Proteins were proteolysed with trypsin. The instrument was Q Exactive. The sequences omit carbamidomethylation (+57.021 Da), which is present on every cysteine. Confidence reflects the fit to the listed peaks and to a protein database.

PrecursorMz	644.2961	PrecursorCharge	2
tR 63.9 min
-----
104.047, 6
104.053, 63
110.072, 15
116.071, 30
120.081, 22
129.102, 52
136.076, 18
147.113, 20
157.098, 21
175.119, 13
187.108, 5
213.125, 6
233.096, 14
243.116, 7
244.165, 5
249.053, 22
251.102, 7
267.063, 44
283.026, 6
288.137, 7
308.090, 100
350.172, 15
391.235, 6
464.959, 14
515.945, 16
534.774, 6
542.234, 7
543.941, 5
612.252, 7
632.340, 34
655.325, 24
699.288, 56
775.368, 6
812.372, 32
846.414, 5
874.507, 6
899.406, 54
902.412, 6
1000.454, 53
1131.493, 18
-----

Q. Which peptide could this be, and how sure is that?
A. GVMTSLSNYCR
Certainty: very strong

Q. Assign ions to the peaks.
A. {"immonium M": 104.053, "a2": 129.102, "immonium Y": 136.076, "b2": 157.098, "y1": 175.119, "internal MT": 233.096, "b3": 288.137, "y4": 612.252, "y5": 699.288, "y6": 812.372, "y7": 899.406, "y8": 1000.454, "y9": 1131.493}

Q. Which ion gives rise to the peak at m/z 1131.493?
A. m/z 1131.493 represents y9, namely the last 9 residues (MTSLSNYCR), charge 1+.

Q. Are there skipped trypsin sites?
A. There are none.